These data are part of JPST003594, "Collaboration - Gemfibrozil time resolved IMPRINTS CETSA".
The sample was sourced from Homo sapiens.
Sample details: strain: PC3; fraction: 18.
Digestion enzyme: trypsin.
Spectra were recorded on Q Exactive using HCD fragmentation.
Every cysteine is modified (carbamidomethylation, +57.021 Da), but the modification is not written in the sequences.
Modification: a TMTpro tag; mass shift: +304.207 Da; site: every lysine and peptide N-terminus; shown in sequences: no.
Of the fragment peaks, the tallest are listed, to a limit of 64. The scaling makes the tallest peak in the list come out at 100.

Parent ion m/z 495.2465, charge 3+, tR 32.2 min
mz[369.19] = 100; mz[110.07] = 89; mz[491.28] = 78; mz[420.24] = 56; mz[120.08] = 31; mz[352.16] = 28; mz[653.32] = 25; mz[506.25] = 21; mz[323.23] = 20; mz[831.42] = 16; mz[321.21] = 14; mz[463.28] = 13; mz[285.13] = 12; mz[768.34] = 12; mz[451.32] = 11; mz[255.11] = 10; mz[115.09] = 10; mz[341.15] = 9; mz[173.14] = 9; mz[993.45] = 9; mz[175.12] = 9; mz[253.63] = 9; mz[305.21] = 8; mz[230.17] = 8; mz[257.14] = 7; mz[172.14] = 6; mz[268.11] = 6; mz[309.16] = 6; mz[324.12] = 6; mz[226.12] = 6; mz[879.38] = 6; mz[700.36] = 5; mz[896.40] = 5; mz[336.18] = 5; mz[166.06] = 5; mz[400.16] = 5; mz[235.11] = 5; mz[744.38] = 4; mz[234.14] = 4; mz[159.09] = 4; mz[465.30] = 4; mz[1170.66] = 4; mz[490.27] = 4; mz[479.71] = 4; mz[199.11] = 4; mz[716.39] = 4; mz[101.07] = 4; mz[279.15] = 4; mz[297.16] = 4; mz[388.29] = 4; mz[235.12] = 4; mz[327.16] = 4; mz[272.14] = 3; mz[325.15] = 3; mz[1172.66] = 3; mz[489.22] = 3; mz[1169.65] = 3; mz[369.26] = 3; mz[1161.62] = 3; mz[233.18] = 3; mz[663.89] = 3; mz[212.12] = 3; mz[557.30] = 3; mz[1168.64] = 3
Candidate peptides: {"DAPQDFHPD(-18.01)R": 0.90}
Modifications: dehydration on D9
Elemental formula: C59[13C]7H95N17[15N]2O20
Calculated monoisotopic mass: 1482.7176 Da
Precursor error: +0.0 ppm
Cleavages seen: 9 of 9
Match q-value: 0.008
Peaks accounted for:
mz[369.19] = 100 "y3"; mz[110.07] = 89 "imm(H)"; mz[491.28] = 78 "b2"; mz[420.24] = 56 "b1"; mz[120.08] = 31 "imm(F)"; mz[352.16] = 28 "y3-NH3"; mz[653.32] = 25 "y5"; mz[506.25] = 21 "y4"; mz[323.23] = 20 "unknown"; mz[831.42] = 16 "b5"; mz[321.21] = 14 "unknown"; mz[463.28] = 13 "a2"; mz[285.13] = 12 "internal FH"; mz[768.34] = 12 "y6"; mz[451.32] = 11 "unknown"; mz[255.11] = 10 "y2-NH3"; mz[115.09] = 10 "unknown"; mz[341.15] = 9 "internal PQD"; mz[173.14] = 9 "unknown"; mz[993.45] = 9 "y8"; mz[175.12] = 9 "y1"; mz[253.63] = 9 "y4^2+"; mz[305.21] = 8 "tag ion"; mz[230.17] = 8 "unknown"; mz[257.14] = 7 "internal FH-CO"; mz[172.14] = 6 "unknown"; mz[268.11] = 6 "unknown"; mz[309.16] = 6 "unknown"; mz[324.12] = 6 "unknown"; mz[226.12] = 6 "internal PQ"; mz[879.38] = 6 "y7-NH3"; mz[700.36] = 5 "unknown"; mz[896.40] = 5 "y7"; mz[336.18] = 5 "unknown"; mz[166.06] = 5 "unknown"; mz[400.16] = 5 "internal DFH"; mz[235.11] = 5 "unknown"; mz[744.38] = 4 "unknown"; mz[234.14] = 4 "unknown"; mz[159.09] = 4 "unknown"; mz[465.30] = 4 "unknown"; mz[1170.66] = 4 "unknown"; mz[490.27] = 4 "unknown"; mz[479.71] = 4 "unknown"; mz[199.11] = 4 "unknown"; mz[716.39] = 4 "b4"; mz[101.07] = 4 "imm(Q)"; mz[279.15] = 4 "unknown"; mz[297.16] = 4 "internal APQ"; mz[388.29] = 4 "unknown"; mz[235.12] = 4 "internal HP"; mz[327.16] = 4 "y5^2+"; mz[272.14] = 3 "y2"; mz[325.15] = 3 "unknown"; mz[1172.66] = 3 "unknown"; mz[489.22] = 3 "y4-NH3"; mz[1169.65] = 3 "unknown"; mz[369.26] = 3 "unknown"; mz[1161.62] = 3 "unknown"; mz[233.18] = 3 "unknown"; mz[663.89] = 3 "unknown"; mz[212.12] = 3 "unknown"; mz[557.30] = 3 "unknown"; mz[1168.64] = 3 "unknown"